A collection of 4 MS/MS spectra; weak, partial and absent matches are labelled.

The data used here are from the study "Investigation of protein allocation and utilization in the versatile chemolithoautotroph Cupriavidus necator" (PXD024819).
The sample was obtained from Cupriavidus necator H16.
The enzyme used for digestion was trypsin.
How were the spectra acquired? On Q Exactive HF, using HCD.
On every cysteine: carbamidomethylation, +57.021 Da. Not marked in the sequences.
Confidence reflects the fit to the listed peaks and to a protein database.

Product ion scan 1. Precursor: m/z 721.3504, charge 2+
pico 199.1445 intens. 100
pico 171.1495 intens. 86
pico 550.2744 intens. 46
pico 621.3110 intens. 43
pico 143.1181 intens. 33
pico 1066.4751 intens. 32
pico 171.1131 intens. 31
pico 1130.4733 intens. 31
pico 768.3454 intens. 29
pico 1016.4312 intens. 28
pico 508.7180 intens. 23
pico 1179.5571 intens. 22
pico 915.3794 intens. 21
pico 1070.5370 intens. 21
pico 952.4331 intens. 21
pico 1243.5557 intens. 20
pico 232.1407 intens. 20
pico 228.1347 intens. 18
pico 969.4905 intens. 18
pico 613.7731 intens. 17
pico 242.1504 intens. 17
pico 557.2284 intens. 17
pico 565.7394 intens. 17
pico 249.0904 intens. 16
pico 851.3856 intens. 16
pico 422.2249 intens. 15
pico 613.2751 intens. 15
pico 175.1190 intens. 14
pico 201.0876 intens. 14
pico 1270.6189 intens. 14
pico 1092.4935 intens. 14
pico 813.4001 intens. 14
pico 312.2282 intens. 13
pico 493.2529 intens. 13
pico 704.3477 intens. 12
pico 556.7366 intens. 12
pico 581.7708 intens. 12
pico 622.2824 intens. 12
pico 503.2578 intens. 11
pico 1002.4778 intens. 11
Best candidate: VVLNTM[Oxidation]M[Oxidation]AGGGFGR
Confidence: secure
Also possible: -
Share of listed intensity explained: 76%
Bonds covered: 10 of 13
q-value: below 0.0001
Ions assigned:
pico 199.1445 intens. 100 b2
pico 171.1495 intens. 86 a2
pico 550.2744 intens. 46 y6
pico 621.3110 intens. 43 y7
pico 143.1181 intens. 33 none
pico 1066.4751 intens. 32 y11-CH4SO
pico 171.1131 intens. 31 none
pico 1130.4733 intens. 31 y11
pico 768.3454 intens. 29 y8
pico 1016.4312 intens. 28 y10
pico 508.7180 intens. 23 y10++
pico 1179.5571 intens. 22 y12-CH4SO
pico 915.3794 intens. 21 y9
pico 1070.5370 intens. 21 none
pico 952.4331 intens. 21 y10-CH4SO
pico 1243.5557 intens. 20 y12
pico 232.1407 intens. 20 y2
pico 228.1347 intens. 18 int LN
pico 969.4905 intens. 18 none
pico 613.7731 intens. 17 y12-NH3++
pico 242.1504 intens. 17 none
pico 557.2284 intens. 17 y11-NH3++
pico 565.7394 intens. 17 y11++
pico 249.0904 intens. 16 int TM[Oxidation]
pico 851.3856 intens. 16 y9-CH4SO
pico 422.2249 intens. 15 none
pico 613.2751 intens. 15 y12-H2O++
pico 175.1190 intens. 14 y1
pico 201.0876 intens. 14 none
pico 1270.6189 intens. 14 none
pico 1092.4935 intens. 14 none
pico 813.4001 intens. 14 none
pico 312.2282 intens. 13 b3
pico 493.2529 intens. 13 y5
pico 704.3477 intens. 12 y8-CH4SO
pico 556.7366 intens. 12 y11-H2O++
pico 581.7708 intens. 12 none
pico 622.2824 intens. 12 y12++
pico 503.2578 intens. 11 none
pico 1002.4778 intens. 11 none

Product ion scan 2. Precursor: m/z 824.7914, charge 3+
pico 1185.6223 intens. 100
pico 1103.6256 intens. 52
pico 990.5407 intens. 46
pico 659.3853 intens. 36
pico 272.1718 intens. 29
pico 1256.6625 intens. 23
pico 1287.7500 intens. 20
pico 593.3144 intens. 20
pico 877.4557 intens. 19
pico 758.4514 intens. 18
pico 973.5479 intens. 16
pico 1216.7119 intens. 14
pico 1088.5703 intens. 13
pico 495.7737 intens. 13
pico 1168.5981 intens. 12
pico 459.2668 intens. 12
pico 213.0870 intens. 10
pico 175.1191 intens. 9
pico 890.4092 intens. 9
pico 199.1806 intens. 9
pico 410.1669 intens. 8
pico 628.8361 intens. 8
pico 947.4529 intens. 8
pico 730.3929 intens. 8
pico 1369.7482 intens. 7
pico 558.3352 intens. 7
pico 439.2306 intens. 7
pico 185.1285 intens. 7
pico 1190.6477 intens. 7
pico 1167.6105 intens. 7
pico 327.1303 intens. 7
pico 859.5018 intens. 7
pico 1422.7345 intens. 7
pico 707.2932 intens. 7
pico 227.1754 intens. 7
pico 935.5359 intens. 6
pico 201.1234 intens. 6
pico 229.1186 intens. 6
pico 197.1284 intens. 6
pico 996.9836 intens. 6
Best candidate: APPPAPQAFLIIAPDNTVTVAVNR
Confidence: uncertain
Also possible: APPAPPQAFLIIAPDNTVTVAVNR (uncertain)
Different peptides fit this precursor.
Ions assigned, assuming the first:
pico 1185.6223 intens. 100 y11
pico 1103.6256 intens. 52 b11
pico 990.5407 intens. 46 b10
pico 659.3853 intens. 36 y6
pico 272.1718 intens. 29 none
pico 1256.6625 intens. 23 y12
pico 1287.7500 intens. 20 b13
pico 593.3144 intens. 20 y11++
pico 877.4557 intens. 19 b9
pico 758.4514 intens. 18 y7
pico 973.5479 intens. 16 y9
pico 1216.7119 intens. 14 b12
pico 1088.5703 intens. 13 y10
pico 495.7737 intens. 13 none
pico 1168.5981 intens. 12 y11-NH3
pico 459.2668 intens. 12 y4
pico 213.0870 intens. 10 int PD
pico 175.1191 intens. 9 y1
pico 890.4092 intens. 9 none
pico 199.1806 intens. 9 int LI-CO
pico 410.1669 intens. 8 none
pico 628.8361 intens. 8 y12++
pico 947.4529 intens. 8 none
pico 730.3929 intens. 8 b8
pico 1369.7482 intens. 7 y13
pico 558.3352 intens. 7 y5
pico 439.2306 intens. 7 none
pico 185.1285 intens. 7 int IA
pico 1190.6477 intens. 7 none
pico 1167.6105 intens. 7 y11-H2O
pico 327.1303 intens. 7 int PDN
pico 859.5018 intens. 7 y8
pico 1422.7345 intens. 7 none
pico 707.2932 intens. 7 none
pico 227.1754 intens. 7 int LI
pico 935.5359 intens. 6 none
pico 201.1234 intens. 6 int TV
pico 229.1186 intens. 6 none
pico 197.1284 intens. 6 none
pico 996.9836 intens. 6 none

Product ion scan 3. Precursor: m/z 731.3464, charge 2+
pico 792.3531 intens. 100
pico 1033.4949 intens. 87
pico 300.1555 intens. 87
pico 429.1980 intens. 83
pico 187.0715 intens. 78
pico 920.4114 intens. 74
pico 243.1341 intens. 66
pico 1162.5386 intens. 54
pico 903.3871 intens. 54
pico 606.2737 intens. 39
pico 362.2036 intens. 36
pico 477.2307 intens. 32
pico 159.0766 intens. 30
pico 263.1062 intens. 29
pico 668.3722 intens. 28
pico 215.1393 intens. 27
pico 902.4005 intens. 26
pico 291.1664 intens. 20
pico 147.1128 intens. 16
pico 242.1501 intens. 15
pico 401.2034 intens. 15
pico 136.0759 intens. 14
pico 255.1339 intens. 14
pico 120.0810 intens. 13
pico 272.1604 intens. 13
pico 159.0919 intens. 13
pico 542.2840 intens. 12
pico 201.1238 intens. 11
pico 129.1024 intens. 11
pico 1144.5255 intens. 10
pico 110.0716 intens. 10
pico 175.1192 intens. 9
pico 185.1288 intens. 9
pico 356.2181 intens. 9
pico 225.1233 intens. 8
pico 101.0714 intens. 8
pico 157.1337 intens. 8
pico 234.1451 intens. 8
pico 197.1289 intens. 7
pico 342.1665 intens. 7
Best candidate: DALEIQWEDAGSK
Confidence: secure
Also possible: -
Share of listed intensity explained: 88%
Bonds covered: 11 of 12
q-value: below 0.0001
Ions assigned:
pico 792.3531 intens. 100 y7
pico 1033.4949 intens. 87 y9
pico 300.1555 intens. 87 b3
pico 429.1980 intens. 83 b4
pico 187.0715 intens. 78 b2
pico 920.4114 intens. 74 y8
pico 243.1341 intens. 66 int LE
pico 1162.5386 intens. 54 y10
pico 903.3871 intens. 54 y8-NH3
pico 606.2737 intens. 39 y6
pico 362.2036 intens. 36 y4
pico 477.2307 intens. 32 y5
pico 159.0766 intens. 30 a2
pico 263.1062 intens. 29 none
pico 668.3722 intens. 28 none
pico 215.1393 intens. 27 int LE-CO
pico 902.4005 intens. 26 y8-H2O
pico 291.1664 intens. 20 y3
pico 147.1128 intens. 16 y1
pico 242.1501 intens. 15 int IQ
pico 401.2034 intens. 15 a4
pico 136.0759 intens. 14 none
pico 255.1339 intens. 14 none
pico 120.0810 intens. 13 none
pico 272.1604 intens. 13 a3
pico 159.0919 intens. 13 imm W
pico 542.2840 intens. 12 b5
pico 201.1238 intens. 11 none
pico 129.1024 intens. 11 y1-H2O
pico 1144.5255 intens. 10 y10-H2O
pico 110.0716 intens. 10 none
pico 175.1192 intens. 9 none
pico 185.1288 intens. 9 int AL
pico 356.2181 intens. 9 int LEI
pico 225.1233 intens. 8 int LE-H2O
pico 101.0714 intens. 8 imm Q
pico 157.1337 intens. 8 int AL-CO
pico 234.1451 intens. 8 y2
pico 197.1289 intens. 7 none
pico 342.1665 intens. 7 none

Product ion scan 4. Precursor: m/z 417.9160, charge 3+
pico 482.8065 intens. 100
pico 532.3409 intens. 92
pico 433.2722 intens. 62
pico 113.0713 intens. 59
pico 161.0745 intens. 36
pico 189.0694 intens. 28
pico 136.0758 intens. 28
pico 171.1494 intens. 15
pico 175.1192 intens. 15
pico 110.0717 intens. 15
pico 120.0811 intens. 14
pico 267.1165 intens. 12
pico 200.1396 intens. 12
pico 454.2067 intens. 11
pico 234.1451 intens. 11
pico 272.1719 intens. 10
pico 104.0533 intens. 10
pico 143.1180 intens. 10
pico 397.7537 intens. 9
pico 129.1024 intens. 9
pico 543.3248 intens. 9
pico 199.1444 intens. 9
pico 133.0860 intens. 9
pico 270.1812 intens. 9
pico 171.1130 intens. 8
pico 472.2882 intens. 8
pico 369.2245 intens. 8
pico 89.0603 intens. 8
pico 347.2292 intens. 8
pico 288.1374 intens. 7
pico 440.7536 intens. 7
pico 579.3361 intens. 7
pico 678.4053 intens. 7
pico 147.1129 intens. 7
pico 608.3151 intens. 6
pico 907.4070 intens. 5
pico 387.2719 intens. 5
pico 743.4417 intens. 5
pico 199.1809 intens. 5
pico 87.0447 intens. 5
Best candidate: GMVVAVVARPPR
Confidence: secure
Also possible: -
Share of listed intensity explained: 63%
Bonds covered: 7 of 11
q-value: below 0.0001
Ions assigned:
pico 482.8065 intens. 100 y9++
pico 532.3409 intens. 92 y10++
pico 433.2722 intens. 62 y8++
pico 113.0713 intens. 59 none
pico 161.0745 intens. 36 a2
pico 189.0694 intens. 28 b2
pico 136.0758 intens. 28 none
pico 171.1494 intens. 15 int VV-CO
pico 175.1192 intens. 15 y1
pico 110.0717 intens. 15 none
pico 120.0811 intens. 14 none
pico 267.1165 intens. 12 none
pico 200.1396 intens. 12 none
pico 454.2067 intens. 11 none
pico 234.1451 intens. 11 none
pico 272.1719 intens. 10 y2
pico 104.0533 intens. 10 imm M
pico 143.1180 intens. 10 int VA-CO
pico 397.7537 intens. 9 y7++
pico 129.1024 intens. 9 none
pico 543.3248 intens. 9 none
pico 199.1444 intens. 9 int VV
pico 133.0860 intens. 9 none
pico 270.1812 intens. 9 int VVA
pico 171.1130 intens. 8 int VA
pico 472.2882 intens. 8 none
pico 369.2245 intens. 8 y3
pico 89.0603 intens. 8 none
pico 347.2292 intens. 8 none
pico 288.1374 intens. 7 b3
pico 440.7536 intens. 7 none
pico 579.3361 intens. 7 y5-NH3
pico 678.4053 intens. 7 y6-NH3
pico 147.1129 intens. 7 none
pico 608.3151 intens. 6 none
pico 907.4070 intens. 5 none
pico 387.2719 intens. 5 none
pico 743.4417 intens. 5 none
pico 199.1809 intens. 5 none
pico 87.0447 intens. 5 none